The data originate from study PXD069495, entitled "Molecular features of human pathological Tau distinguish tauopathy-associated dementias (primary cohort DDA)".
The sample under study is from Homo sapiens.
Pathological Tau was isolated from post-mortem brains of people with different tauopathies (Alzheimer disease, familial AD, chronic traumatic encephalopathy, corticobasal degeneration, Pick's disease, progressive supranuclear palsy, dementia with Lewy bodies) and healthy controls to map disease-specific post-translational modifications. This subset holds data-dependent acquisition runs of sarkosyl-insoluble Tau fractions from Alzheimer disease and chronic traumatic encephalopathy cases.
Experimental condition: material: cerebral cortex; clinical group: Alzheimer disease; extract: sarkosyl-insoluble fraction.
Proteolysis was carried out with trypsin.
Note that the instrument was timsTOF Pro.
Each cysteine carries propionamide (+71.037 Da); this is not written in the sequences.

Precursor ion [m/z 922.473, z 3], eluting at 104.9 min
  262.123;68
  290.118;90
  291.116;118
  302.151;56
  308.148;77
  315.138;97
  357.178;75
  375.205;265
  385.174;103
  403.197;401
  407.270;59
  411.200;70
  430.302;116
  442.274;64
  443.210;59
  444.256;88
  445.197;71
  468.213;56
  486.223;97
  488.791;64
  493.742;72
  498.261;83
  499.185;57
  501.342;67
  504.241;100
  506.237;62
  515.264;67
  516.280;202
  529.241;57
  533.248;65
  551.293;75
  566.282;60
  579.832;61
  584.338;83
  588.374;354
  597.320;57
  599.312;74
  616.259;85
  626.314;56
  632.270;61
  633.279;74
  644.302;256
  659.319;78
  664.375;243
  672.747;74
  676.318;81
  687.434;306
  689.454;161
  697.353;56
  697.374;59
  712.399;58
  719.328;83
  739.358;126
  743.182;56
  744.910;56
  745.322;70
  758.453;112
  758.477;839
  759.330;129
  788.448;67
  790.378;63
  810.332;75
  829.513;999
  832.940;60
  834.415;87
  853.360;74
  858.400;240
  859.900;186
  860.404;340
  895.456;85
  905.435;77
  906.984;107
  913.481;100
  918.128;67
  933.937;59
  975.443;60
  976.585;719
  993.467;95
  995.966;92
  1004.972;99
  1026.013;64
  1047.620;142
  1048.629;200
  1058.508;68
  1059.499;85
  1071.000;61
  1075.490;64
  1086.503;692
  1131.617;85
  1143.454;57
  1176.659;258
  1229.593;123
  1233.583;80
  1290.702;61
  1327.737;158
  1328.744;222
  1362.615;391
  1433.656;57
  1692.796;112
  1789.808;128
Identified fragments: 430.30 = y4 | 501.34 = y5 +A | 588.37 = y6 +S | 687.43 = y7 +V | 758.48 = y8 +A | 829.51 = y9 +A | 976.59 = y10 +F | 488.79 = y10++ | 1047.62 = y11 +A | 1176.66 = y12 +E | 1290.70 = y13 +N | 515.26 = b5 | 644.30 = b6 +E | 759.33 = b7 +D | 858.40 = b8 +V | 1086.50 = b10 +DI | 1233.58 = b11 +F | 1362.62 = b12 +E | 1789.81 = b16 | 579.83 = y12-H2O++ | 1058.51 = a10 | 357.18 = int EIN | 443.21 = int DVDI | 504.24 = int FEIN
Matches: {"AGWSLEDVDIFEINEAFAAVSAAIVK": "confident, 99%"}
Theoretical neutral mass: 2764.3960 Da | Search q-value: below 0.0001 | Observed mass: 2764.397 Da | Order taken from the database: A1-L5, D9-I10, A23-K26